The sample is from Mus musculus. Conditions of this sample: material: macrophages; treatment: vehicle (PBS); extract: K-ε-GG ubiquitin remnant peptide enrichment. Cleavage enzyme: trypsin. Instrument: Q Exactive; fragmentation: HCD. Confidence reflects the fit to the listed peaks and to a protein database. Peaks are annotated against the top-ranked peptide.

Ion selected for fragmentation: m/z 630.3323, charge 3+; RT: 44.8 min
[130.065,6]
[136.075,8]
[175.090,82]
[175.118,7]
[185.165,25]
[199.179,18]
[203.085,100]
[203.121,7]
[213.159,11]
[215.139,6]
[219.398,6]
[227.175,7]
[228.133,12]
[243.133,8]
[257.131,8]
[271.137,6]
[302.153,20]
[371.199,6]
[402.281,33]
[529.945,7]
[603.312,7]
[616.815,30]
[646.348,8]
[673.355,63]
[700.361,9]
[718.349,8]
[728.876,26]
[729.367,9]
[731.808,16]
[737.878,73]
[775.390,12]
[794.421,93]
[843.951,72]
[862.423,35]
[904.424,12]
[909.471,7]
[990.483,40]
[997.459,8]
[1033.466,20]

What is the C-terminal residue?
K, lysine.

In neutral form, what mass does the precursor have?
1887.975 Da. Working: subtract the proton mass 1.00728 from the m/z, then multiply by 3.

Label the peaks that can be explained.
m/z 175.090: a2
m/z 185.165: int VL-CO
m/z 203.085: b2
m/z 213.159: int VL
m/z 215.139: int LE-CO
m/z 243.133: int LE
m/z 302.153: b3
m/z 402.281: y3
m/z 529.945: y12^3
m/z 616.815: y9^2
m/z 646.348: y5
m/z 673.355: y10^2
m/z 728.876: y11-H2O^2
m/z 729.367: y11-NH3^2
m/z 737.878: y11^2
m/z 775.390: y6
m/z 794.421: y12^2
m/z 843.951: y13^2
m/z 862.423: y7
m/z 909.471: y14^2
m/z 990.483: y8

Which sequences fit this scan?
* AMVLELK(gg)QSEEDVRK (confidence 99%)